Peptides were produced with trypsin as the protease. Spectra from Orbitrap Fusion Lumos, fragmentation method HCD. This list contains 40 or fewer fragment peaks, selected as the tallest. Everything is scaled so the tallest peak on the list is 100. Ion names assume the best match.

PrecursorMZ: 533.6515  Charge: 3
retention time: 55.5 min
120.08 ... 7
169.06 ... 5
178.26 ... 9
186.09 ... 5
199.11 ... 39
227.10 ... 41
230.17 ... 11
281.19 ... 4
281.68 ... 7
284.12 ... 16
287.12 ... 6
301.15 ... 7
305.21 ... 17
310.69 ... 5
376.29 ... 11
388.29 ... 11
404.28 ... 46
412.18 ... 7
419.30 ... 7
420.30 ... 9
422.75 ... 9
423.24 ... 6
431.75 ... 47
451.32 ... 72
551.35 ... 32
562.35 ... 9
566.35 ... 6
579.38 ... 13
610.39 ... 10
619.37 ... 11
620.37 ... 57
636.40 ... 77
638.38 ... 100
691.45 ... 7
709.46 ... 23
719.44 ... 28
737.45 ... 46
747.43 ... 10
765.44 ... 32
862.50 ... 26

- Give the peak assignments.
  y1: 451.32
y2: 579.38
y3: 636.40
y4: 765.44
y5: 862.50
y5++: 431.75
b1: 404.28
b2: 551.35
b3: 638.38
b4: 737.45
y2-NH3: 562.35
y2-NH3++: 281.68
y3-NH3: 619.37
y4-H2O: 747.43
y5-H2O++: 422.75
y5-NH3++: 423.24
b3-H2O: 620.37
b4-H2O: 719.44
a1: 376.29
a3: 610.39
a4: 709.46
internal-GQ: 186.09
internal-PE-CO: 199.11
internal-PE: 227.10
internal-PEG: 284.12
internal-PEGQ: 412.18
immonium F: 120.08
tag ion: 305.21

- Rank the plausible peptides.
  * (tmtpro)-VFSVPEGQK(tmtpro) [99%]

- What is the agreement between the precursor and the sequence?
  By calculation the m/z is 533.6514, which means an error of +0.1 ppm.

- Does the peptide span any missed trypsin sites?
  Zero missed sites.

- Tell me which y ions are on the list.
  y1, y2, y3, y4 and y5.

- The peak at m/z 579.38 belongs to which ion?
  What appears at m/z 579.38 is y2, namely the last 2 residues (QK), charge 1+.